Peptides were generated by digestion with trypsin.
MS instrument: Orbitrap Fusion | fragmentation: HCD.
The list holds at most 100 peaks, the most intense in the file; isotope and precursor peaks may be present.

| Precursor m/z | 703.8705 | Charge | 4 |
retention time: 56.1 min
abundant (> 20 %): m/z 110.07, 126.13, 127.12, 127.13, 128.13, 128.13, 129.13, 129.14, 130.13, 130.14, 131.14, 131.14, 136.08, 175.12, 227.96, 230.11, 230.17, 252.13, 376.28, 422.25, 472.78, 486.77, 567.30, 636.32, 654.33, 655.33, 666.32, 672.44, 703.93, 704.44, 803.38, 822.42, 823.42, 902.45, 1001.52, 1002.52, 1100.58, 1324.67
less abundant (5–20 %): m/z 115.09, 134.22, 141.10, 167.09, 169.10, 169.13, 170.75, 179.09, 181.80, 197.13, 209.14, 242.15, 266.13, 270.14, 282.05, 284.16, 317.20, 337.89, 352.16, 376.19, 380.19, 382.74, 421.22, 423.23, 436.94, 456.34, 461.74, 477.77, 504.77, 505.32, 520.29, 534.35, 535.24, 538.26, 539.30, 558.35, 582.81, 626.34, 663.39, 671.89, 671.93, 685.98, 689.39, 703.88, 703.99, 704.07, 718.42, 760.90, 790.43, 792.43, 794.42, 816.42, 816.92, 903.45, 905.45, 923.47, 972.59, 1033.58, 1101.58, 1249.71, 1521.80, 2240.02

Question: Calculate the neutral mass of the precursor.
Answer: 2811.453 Da, from (m/z − 1.00728) × 4.

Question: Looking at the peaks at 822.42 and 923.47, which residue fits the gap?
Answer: A gap of 101.05 fits threonine (T), residue mass 101.05.

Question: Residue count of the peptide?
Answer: The peptide is 23 residues long.

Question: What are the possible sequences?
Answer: {"(+229.16)-SSYSPATQIQPVSHVVVHQAYER": "99%"}

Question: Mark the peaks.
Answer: 110.07 immonium H; 126.13 reporter; 127.12 reporter; 127.13 reporter; 128.13 reporter; 128.13 reporter; 129.13 reporter; 129.14 reporter; 130.13 reporter; 130.14 reporter; 131.14 reporter; 131.14 reporter; 136.08 immonium Y; 175.12 y(1); 230.17 cleaved tag; 252.13 int PAT-H2O; 270.14 int PAT; 284.16 int PVS; 317.20 b(1); 421.22 int PVSH; 423.23 int VSHV; 520.29 int PVSHV; 538.26 y(4); 539.30 a(3); 567.30 b(3); 626.34 a(4); 636.32 b(4)-H2O; 654.33 b(4); 655.33 b(4) M+1; 666.32 y(5); 760.90 y(13)²⁺; 794.42 a(6); 803.38 y(6); 816.42 y(14)-NH3²⁺; 816.92 y(14)-NH3²⁺ M+1; 822.42 b(6); 823.42 b(6) M+1; 902.45 y(7); 903.45 y(7) M+1; 905.45 b(7)-H2O; 923.47 b(7); 1001.52 y(8); 1002.52 y(8) M+1; 1100.58 y(9); 1324.67 y(11)

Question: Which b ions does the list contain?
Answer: b1, b3, b4, b6 and b7.